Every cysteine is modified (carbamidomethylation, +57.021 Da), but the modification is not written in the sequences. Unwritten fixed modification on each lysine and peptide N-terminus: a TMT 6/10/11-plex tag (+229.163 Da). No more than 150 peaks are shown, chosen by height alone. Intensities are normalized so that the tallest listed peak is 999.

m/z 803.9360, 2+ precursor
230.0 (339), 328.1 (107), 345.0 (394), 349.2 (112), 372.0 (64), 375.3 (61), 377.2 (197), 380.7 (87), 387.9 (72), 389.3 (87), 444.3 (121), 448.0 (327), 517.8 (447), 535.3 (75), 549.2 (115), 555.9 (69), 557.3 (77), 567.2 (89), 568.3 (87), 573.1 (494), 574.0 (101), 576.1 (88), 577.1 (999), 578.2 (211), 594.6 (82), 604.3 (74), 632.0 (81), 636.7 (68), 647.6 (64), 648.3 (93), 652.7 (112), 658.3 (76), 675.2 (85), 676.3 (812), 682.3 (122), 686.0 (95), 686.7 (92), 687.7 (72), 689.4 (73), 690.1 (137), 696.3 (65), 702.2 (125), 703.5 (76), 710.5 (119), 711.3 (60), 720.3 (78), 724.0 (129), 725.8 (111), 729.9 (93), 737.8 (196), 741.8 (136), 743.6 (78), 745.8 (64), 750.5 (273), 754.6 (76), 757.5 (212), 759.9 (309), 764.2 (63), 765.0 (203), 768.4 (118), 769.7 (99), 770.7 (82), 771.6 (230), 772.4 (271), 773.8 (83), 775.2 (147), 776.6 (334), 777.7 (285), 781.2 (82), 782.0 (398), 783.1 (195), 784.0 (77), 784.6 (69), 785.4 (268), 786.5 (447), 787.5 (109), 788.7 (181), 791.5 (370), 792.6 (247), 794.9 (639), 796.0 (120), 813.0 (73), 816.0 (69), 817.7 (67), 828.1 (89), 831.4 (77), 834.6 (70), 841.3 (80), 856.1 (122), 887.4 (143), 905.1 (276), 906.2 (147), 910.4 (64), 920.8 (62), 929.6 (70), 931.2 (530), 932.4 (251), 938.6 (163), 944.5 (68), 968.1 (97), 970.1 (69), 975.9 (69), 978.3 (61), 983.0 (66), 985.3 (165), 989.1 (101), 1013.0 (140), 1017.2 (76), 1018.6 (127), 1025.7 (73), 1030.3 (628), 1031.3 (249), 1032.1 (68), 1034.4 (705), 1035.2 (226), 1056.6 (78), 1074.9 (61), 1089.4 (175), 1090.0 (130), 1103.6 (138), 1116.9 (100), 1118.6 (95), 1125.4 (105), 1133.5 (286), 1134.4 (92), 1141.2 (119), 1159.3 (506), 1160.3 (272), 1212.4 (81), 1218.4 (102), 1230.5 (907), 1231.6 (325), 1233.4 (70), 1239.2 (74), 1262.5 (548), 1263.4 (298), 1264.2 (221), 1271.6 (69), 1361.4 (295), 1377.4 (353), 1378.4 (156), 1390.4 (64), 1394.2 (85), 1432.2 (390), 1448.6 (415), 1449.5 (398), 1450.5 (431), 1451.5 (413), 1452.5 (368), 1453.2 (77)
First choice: FAEVTQEVEVAR
Probability: 0.99
Mods: only the fixed ones; Calculated mass: 1605.8565 Da; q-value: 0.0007; Protein's organism: Homo sapiens; Neutral mass: 1605.857 Da
Assigned peaks: y3 345.0 | b1 377.2 | b2 448.0 | a3 549.2 | y5 573.1 | y5 isotope 574.0 | b3 577.1 | b3 isotope 578.2 | a4 648.3 | b4-H2O 658.3 | b4 676.3 | y6 702.2 | precursor-H2O^2+ 794.9 | b6-H2O 887.4 | y8 931.2 | y8 isotope 932.4 | y9 1030.3 | y9 isotope 1031.3 | b7 1034.4 | b7 isotope 1035.2 | b8 1133.5 | b8 isotope 1134.4 | y10 1159.3 | y10 isotope 1160.3 | y11-H2O 1212.4 | y11 1230.5 | y11 isotope 1231.6 | b9 1262.5 | b9 isotope 1263.4

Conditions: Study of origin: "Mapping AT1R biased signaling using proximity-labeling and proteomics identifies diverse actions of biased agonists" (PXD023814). Origin (species): Homo sapiens. Experimental condition: material: cells (streptavidin-enriched proximity-labeled proteins); genotype: doxycycline-inducible AT1R-APEX overexpression; extract: biotin-streptavidin enrichment; method: TMT multiplexed labeling, Orbitrap. Proteins were subjected to digestion with trypsin. Fragmentation method: CID. Expect fragment mass errors of up to 0.5 m/z.